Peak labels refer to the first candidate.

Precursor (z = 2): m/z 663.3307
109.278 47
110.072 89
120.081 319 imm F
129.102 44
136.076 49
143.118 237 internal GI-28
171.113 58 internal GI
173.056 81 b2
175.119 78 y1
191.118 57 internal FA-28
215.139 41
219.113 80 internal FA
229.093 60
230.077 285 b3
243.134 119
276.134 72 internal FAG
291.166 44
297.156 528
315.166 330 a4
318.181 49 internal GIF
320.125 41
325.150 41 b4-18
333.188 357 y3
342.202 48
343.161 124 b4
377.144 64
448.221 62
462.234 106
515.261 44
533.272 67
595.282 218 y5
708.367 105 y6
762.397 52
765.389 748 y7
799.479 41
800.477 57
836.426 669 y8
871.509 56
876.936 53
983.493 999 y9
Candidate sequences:
#1 GDGIFAGLFDTGR (secure, 99%)
Precursor error: +4.3 ppm; Matched intensity: 74%; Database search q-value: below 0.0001; Taxon: Paracoccus denitrificans; Measured neutral mass: 1324.647 Da; Order not shown by the fragments: G1-D2, F9-D10, T11-G12

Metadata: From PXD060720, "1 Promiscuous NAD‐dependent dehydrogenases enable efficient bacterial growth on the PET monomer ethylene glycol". The sample was taken from Paracoccus denitrificans SD1. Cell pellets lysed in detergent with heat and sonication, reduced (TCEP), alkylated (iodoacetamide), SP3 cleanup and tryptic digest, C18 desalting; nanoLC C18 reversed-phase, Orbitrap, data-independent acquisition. Sample details: material: cells. Cleaved with trypsin. Instrument used: Orbitrap Exploris 480. Fragmentation used: HCD.